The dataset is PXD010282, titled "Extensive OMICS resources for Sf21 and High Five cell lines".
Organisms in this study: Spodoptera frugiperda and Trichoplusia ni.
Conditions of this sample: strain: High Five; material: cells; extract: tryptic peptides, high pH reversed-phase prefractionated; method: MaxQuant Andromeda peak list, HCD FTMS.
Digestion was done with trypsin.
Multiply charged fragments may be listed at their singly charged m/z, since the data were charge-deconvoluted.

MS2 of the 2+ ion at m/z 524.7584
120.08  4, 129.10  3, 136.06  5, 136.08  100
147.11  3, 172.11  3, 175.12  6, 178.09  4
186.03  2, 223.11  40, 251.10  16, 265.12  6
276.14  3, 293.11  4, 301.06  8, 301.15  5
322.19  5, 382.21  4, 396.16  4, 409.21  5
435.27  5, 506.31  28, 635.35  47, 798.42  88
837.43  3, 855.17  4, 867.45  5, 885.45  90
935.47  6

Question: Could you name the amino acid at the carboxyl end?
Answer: Arginine, symbol R.

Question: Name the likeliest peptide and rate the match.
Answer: YSYEALFR
Posterior probability: 0.99
Alternative assignments: none close

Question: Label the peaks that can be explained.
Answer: Y immonium (136.08), y7 (885.45), y6 (798.42), y5 (635.35), a2 (223.11), y4 (506.31), b2 (251.10), y1 (175.12), YE-CO internal (265.12), y3 (435.27), y7-H2O (867.45), y2 (322.19), F immonium (120.08), b3-H2O (396.16), YE internal (293.11)

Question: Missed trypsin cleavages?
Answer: Missed cleavages: none.

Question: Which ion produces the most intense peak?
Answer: The signal at m/z 136.08 is annotated Y immonium: the immonium ion of tyrosine.

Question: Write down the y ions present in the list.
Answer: y1, y2, y3, y4, y5, y6 and y7.